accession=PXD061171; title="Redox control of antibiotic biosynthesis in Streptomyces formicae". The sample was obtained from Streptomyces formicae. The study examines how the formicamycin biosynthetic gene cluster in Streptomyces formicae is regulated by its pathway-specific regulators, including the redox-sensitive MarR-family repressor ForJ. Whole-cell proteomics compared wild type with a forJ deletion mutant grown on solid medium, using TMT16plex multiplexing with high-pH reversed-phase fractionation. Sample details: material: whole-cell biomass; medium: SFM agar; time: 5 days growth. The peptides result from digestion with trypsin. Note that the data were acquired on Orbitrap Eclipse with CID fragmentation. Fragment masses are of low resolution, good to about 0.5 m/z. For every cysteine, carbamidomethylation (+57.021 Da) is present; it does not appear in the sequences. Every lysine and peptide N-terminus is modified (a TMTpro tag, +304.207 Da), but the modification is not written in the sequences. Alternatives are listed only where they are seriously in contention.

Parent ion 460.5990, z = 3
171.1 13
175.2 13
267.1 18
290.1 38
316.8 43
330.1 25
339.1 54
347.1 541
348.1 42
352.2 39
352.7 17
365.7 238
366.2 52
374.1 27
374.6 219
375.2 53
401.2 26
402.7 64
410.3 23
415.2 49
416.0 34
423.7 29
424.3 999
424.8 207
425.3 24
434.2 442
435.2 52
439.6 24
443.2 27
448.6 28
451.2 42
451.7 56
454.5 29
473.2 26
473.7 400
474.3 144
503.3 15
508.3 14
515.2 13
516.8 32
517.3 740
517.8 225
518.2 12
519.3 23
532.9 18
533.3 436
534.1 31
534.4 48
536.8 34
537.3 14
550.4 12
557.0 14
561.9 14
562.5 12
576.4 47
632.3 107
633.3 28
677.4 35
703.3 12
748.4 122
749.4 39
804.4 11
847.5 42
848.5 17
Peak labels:
424.3: b6++
517.3: b8++
347.1: y3
434.2: y4
533.3: y5
473.7: b7++
365.7: b5-H2O++
374.6: b5++
748.4: b5
632.3: y6
402.7: y8++
576.4: b3
316.8: y6++
847.5: b6
749.4: b5 M+1
352.2: y7++
290.1: y2
677.4: b4
534.1: y5 M+1
633.3: y6 M+1
330.1: y3-NH3
848.5: b6 M+1
703.3: y7
804.4: y8
Best hit: SAITAVVSGDR, probability 99%
PTMs: only the fixed ones; Mass error: +0.8 ppm; Share of listed intensity explained: 75%; Bonds covered: 7 of 10; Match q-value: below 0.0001; From protein: Altered inheritance of mitochondria protein 6 (KY5_0770c, A0A291Q2Q2); Taxon: Streptomyces formicae; Precursor neutral mass: 1378.775 Da; Residues the ladder does not order: S1-I3, D10-R11